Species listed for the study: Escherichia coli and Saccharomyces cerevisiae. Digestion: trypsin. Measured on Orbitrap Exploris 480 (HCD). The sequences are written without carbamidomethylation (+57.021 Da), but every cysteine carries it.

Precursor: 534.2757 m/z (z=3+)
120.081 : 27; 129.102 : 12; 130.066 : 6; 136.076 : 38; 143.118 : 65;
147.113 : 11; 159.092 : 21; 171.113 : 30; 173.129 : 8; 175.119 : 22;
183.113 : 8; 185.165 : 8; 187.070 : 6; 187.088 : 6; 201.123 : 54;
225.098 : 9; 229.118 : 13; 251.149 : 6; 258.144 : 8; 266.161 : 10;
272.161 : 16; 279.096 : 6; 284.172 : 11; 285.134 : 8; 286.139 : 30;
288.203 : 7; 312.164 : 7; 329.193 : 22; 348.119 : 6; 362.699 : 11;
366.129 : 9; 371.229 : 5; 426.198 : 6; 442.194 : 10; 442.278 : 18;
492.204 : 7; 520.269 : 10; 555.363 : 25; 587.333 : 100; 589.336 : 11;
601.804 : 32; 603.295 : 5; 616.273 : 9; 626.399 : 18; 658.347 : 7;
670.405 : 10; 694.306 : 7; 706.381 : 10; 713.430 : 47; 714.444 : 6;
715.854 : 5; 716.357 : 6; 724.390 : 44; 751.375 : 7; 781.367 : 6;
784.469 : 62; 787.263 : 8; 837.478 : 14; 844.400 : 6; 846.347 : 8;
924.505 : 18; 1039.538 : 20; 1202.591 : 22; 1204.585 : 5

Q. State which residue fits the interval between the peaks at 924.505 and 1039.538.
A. The gap amounts to 115.033; the matching residue is aspartate (D) at residue mass 115.027.

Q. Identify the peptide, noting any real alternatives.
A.
1. VAN[Deamidated]IYDSLHPAMLR	0.99

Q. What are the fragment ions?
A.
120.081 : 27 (?); 129.102 : 12 (?); 130.066 : 6 (?); 136.076 : 38 (immonium Y); 143.118 : 65 (a2);
147.113 : 11 (?); 159.092 : 21 (?); 171.113 : 30 (b2); 173.129 : 8 (int SL-CO); 175.119 : 22 (y1);
183.113 : 8 (int SL-H2O); 185.165 : 8 (?); 187.070 : 6 (int AN[Deamidated]); 187.088 : 6 (?); 201.123 : 54 (int SL);
225.098 : 9 (?); 229.118 : 13 (int N[Deamidated]I); 251.149 : 6 (int LH); 258.144 : 8 (a3); 266.161 : 10 (?);
272.161 : 16 (?); 279.096 : 6 (int YD); 284.172 : 11 (?); 285.134 : 8 (?); 286.139 : 30 (b3);
288.203 : 7 (y2); 312.164 : 7 (?); 329.193 : 22 (?); 348.119 : 6 (int YDS-H2O); 362.699 : 11 (y6++);
366.129 : 9 (int YDS); 371.229 : 5 (?); 426.198 : 6 (?); 442.194 : 10 (?); 442.278 : 18 (?);
492.204 : 7 (?); 520.269 : 10 (y9++); 555.363 : 25 (?); 587.333 : 100 (y5); 589.336 : 11 (?);
601.804 : 32 (y10++); 603.295 : 5 (?); 616.273 : 9 (?); 626.399 : 18 (?); 658.347 : 7 (y11++);
670.405 : 10 (?); 694.306 : 7 (?); 706.381 : 10 (?); 713.430 : 47 (?); 714.444 : 6 (?);
715.854 : 5 (y12++); 716.357 : 6 (y12++ 13C); 724.390 : 44 (y6); 751.375 : 7 (y13++); 781.367 : 6 (?);
784.469 : 62 (?); 787.263 : 8 (?); 837.478 : 14 (y7); 844.400 : 6 (?); 846.347 : 8 (?);
924.505 : 18 (y8); 1039.538 : 20 (y9); 1202.591 : 22 (y10); 1204.585 : 5 (?)

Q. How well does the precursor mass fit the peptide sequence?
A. Since the calculated m/z is 534.2766, the error works out to -1.6 ppm.

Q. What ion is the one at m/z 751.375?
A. The peak at m/z 751.375 comes from y13++, that is, the last 13 residues (ANIYDSLHPAMLR), charge 2+.

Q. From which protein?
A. Phosphoenolpyruvate-dependent phosphotransferase system (ptsP, P37177, Escherichia coli), residues 636 to 649.

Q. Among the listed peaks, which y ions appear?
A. y1, y2, y5, y6, y7, y8, y9, y10, y11, y12 and y13.